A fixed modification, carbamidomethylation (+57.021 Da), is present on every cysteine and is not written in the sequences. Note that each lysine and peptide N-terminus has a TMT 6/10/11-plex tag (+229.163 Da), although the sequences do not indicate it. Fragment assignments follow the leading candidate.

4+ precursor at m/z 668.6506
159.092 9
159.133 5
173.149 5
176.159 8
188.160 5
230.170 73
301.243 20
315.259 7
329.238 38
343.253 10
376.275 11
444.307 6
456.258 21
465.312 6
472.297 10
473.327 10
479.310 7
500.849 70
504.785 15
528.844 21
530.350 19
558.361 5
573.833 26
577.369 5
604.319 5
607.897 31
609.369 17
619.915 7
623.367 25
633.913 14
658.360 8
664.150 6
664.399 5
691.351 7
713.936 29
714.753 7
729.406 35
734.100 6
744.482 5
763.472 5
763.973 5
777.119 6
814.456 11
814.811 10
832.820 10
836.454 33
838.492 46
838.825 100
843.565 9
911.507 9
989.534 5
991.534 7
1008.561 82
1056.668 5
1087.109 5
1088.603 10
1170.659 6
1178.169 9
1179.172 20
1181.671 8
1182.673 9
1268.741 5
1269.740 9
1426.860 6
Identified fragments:
mz,ion
376.275,y1 +K
473.327,y2 +P
530.350,y3 +G
444.307,y4^2 +K
500.849,y5^2 +I
558.361,y6^2 +D
607.897,y7^2 +V
1426.860,y9 +PD
713.936,y9^2
763.472,y10^2 +V
734.100,y14^3
777.119,y15^3 +E
343.253,b1 +I
472.297,b2 +E
658.360,b4 +GE
573.833,b6^2 +MK
623.367,b7^2 +V
729.406,b9^2 +PD
836.454,b11^2 +VD
714.753,b13^3 +IK
315.259,a1
664.150,parent-H2O^4
664.399,parent-NH3^4
230.170,cleaved tag
763.973,y10^2 13C
Top hit: IEGEMKVPDVDIKGPK
Reliability: confident
Elemental formula: C109[13C]16H211N23[15N]4O33S; Mass error: -2.6 ppm; Share of listed intensity explained: 43%; Bond coverage: 12 of 15; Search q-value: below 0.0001; Measured neutral mass: 2670.573 Da

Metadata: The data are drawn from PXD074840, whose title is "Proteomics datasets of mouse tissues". Species: Mus musculus. The sample: strain: C57BL/6N; sex: male and female mixed in TMT set. The proteins were cleaved with trypsin. Which instrument and fragmentation? Orbitrap Exploris 240 and HCD.